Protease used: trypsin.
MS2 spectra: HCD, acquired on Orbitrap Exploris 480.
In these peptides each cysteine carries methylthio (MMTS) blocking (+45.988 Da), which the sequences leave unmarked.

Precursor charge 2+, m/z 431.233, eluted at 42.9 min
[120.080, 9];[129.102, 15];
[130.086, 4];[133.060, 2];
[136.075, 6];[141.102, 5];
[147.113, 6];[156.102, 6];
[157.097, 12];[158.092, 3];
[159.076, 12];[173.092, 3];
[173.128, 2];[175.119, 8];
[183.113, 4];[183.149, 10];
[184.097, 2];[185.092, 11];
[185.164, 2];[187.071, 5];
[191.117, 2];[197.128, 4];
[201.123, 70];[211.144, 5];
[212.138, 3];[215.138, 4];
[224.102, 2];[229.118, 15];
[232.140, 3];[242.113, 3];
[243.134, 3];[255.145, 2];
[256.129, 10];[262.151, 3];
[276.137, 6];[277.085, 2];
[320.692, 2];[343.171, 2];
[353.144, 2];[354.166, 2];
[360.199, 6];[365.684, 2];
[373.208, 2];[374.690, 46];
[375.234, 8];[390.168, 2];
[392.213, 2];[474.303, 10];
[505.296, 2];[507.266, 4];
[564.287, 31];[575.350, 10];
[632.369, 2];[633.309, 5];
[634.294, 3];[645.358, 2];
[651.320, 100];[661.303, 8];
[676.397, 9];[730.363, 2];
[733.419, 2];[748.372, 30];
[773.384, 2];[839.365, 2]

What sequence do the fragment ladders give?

Precursor: m/z 431.233; charge: 2+; neutral mass: 860.451 Da.

Series: y; read from: C-terminus; start: water plus a proton (19.018):
y1 175.119: +156.101 = R
y2 232.140: +57.021 = G
y3 360.199: +128.059 = Q
y4 507.266: +147.067 = F
y5 564.287: +57.021 = G
y6 651.320: +87.033 = S
y7 748.372: +97.052 = P
The last y ion falls 113.09 short of MH+, which corresponds to L/I

The sequence assigned to this spectrum is LPSGFQGR, and its computed mass is 860.450 Da. The ladders do not distinguish L from I.

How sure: 99%
Fragment annotation: {"175.119": "y1", "232.140": "y2", "360.199": "y3", "507.266": "y4", "564.287": "y5", "651.320": "y6", "748.372": "y7", "374.690": "y7++", "211.144": "b2", "158.092": "y1-NH3", "343.171": "y3-NH3", "633.309": "y6-H2O", "634.294": "y6-NH3", "730.363": "y7-H2O", "365.684": "y7-H2O++", "183.149": "a2", "157.097": "internal-PS-CO", "185.092": "internal-PS", "224.102": "internal-PSG-H2O", "242.113": "internal-PSG", "120.080": "immonium F"}